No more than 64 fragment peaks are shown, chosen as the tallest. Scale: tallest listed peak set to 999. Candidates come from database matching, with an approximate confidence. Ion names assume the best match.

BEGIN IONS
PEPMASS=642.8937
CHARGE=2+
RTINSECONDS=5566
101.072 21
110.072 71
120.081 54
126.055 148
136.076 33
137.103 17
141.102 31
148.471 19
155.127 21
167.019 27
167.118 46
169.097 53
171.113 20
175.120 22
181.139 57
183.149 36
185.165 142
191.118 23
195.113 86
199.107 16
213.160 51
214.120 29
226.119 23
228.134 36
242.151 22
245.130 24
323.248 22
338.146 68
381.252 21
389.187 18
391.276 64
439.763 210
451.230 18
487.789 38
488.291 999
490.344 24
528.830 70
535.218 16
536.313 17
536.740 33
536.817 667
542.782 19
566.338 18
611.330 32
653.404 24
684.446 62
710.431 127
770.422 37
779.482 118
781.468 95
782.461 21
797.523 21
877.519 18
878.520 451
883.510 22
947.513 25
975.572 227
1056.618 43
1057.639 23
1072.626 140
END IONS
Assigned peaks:
181.14 → y1+ +R[+6.0201]
391.28 → y3+ +PI
490.34 → y4+ +V
653.40 → y5+ +Y
710.43 → y6+ +G
781.47 → y7+ +A
878.52 → y8+ +P
439.76 → y8++
975.57 → y9+ +P
488.29 → y9++
1072.63 → y10+ +P
536.82 → y10++
213.16 → b2+ +VL
185.17 → a2+
141.10 → PA-CO internal
167.12 → PP-CO internal
169.10 → PA internal
195.11 → PP internal
226.12 → PAG internal
136.08 → imm Y
Top hit: VLPPPAGYVPIR[+6.0201]
Confidence: very high
Precursor error: +2.4 ppm
Explained intensity: 72%
Cleavages seen: 9 of 11
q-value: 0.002
Species: Homo sapiens
Precursor neutral mass: 1283.773 Da
Residues the ladder does not order: V1-L2, P10-I11

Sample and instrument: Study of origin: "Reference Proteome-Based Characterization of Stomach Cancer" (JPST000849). The analysed material came from Homo sapiens. The sample: strain: MKN-45; material: cells; health: stomach cancer; fraction: fraction 7. Peptides were produced with trypsin as the protease. Mass spectrometer Q Exactive, fragmentation HCD.